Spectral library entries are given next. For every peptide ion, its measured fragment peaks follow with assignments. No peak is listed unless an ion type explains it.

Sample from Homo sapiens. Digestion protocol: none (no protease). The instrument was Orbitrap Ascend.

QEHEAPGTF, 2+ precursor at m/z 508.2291
110.071 12 immonium H
120.081 100 immonium F
155.082 12 internal PG
166.086 77 y1
173.093 22 internal EA-CO
201.087 14 internal EA
249.124 17 y2-H2O
256.130 12 internal PGT
267.109 8 internal EH
267.135 14 y2
306.145 11 y3-H2O
338.146 11 internal HEA
367.176 26 a3
377.157 9 b3-H2O
378.142 9 b3-NH3
395.166 8 b3
403.198 19 y4-H2O
416.684 8 b8-H2O^2
421.210 11 y4
506.200 15 b4-H2O
524.211 14 b4
577.235 36 b5-H2O
578.221 60 b5-NH3
595.249 55 b5
732.297 16 b7-NH3
749.324 19 b7
832.361 23 b8-H2O
850.370 45 b8
Confidence in the match: firm, 99%

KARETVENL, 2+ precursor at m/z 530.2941
200.140 17 b2
246.145 17 y2
421.730 13 y7-H2O^2
456.235 16 b8-NH3^2
521.293 10 prec-H2O^2
521.783 12 prec-NH3^2
685.398 16 b6
814.445 92 b7
860.461 63 y7
928.466 100 b8
931.494 59 y8
Confidence in the match: firm, 98%

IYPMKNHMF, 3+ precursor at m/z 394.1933
120.081 100 immonium F
136.076 81 immonium Y
166.087 13 y1
249.160 34 a2
548.230 6 y4
659.297 6 y5-NH3
676.320 19 y5
807.365 26 y6
904.419 52 y7
Confidence in the match: firm, 99%